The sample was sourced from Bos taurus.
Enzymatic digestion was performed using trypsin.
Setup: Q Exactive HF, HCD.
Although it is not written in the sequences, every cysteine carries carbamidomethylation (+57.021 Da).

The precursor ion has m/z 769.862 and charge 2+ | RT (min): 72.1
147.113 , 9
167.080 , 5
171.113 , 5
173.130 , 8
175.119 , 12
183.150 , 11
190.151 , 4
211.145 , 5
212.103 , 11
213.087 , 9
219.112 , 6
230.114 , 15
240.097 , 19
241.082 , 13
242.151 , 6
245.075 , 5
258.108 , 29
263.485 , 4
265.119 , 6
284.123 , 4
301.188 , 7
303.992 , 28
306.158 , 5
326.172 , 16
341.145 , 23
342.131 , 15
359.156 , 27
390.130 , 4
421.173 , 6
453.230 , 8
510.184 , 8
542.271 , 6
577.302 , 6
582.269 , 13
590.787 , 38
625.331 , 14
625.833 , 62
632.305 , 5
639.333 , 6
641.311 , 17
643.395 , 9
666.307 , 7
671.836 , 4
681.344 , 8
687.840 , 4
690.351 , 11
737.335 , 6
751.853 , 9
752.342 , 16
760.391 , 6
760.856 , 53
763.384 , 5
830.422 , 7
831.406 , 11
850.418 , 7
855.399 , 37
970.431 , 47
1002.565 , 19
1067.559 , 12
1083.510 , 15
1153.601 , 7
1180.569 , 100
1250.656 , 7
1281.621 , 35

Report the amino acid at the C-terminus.
It is arginine (R).

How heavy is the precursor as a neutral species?
In daltons, 1537.709, from (m/z − 1.00728) × 2.

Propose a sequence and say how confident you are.
QETPLDSSVEFMR, 99%

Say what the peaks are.
y1 = 175.119; int PL-CO = 183.150; int PL = 211.145; a2 = 230.114; b2-H2O = 240.097; b2-NH3 = 241.082; b2 = 258.108; y2 = 306.158; int PLD = 326.172; b3-H2O = 341.145; b3-NH3 = 342.131; b3 = 359.156; y3 = 453.230; y9^2 = 542.271; y4 = 582.269; y10^2 = 590.787; y11-H2O^2 = 632.305; y11^2 = 641.311; b6-H2O = 666.307; y5 = 681.344; prec-H2O^2 = 760.856; y7 = 855.399; y8 = 970.431; y9 = 1083.510; y10 = 1180.569; y11 = 1281.621

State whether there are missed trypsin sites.
No site was missed.